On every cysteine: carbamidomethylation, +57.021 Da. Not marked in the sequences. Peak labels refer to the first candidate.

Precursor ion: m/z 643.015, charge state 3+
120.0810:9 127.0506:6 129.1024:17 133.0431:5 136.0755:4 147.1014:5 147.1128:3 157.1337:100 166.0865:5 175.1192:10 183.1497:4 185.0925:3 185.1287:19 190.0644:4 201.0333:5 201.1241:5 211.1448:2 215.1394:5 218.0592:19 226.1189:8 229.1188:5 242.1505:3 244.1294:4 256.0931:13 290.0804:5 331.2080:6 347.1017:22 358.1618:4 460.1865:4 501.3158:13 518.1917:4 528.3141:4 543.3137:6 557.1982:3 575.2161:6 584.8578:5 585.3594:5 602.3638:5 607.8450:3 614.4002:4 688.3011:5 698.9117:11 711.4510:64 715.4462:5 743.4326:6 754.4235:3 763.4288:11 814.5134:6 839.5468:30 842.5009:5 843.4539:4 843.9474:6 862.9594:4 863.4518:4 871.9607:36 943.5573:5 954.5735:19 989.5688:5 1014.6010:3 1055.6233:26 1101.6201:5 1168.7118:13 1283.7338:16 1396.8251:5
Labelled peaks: 133.0431 = C(cam) immonium, 157.1337 = a(2), 175.1192 = y(1), 183.1497 = int. PI-CO, 185.1287 = b(2), 190.0644 = int. GC-CO, 201.1241 = int. LD-CO, 211.1448 = int. PI, 215.1394 = int. LT, 218.0592 = int. GC, 229.1188 = int. LD, 242.1505 = b(3), 244.1294 = int. DK, 290.0804 = int. CE, 331.2080 = y(3), 347.1017 = int. GCE, 358.1618 = int. ELD, 460.1865 = int. IGCE, 501.3158 = y(5), 518.1917 = int. CELD, 528.3141 = y(10)++, 584.8578 = y(11)++, 585.3594 = y(11)++ 13C, 614.4002 = y(6), 698.9117 = y(13)++, 711.4510 = y(7), 754.4235 = y(14)-H2O++, 763.4288 = y(14)++, 839.5468 = y(8), 843.4539 = y(15)++, 862.9594 = y(16)-H2O++, 863.4518 = y(16)-NH3++, 871.9607 = y(16)++, 954.5735 = y(9), 1055.6233 = y(10), 1168.7118 = y(11), 1283.7338 = y(12), 1396.8251 = y(13)
Ranking: {"AIGCELDLTDKPIGLGVR": "near certain, 99%"}
Modified residues: only the fixed ones
Molecular formula: C83H143N23O27S
Cleavages seen: 14 of 17
Order not shown by the fragments: A1-I2, G14-L15, G16-V17

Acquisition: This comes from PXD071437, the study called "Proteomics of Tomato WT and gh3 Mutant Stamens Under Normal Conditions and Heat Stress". Sample source (organism): Solanum lycopersicum. Experimental condition: strain: Micro-Tom; material: stamens from 10 mm floral buds. Digestion was done with trypsin. Measurements were performed with Q Exactive as the instrument.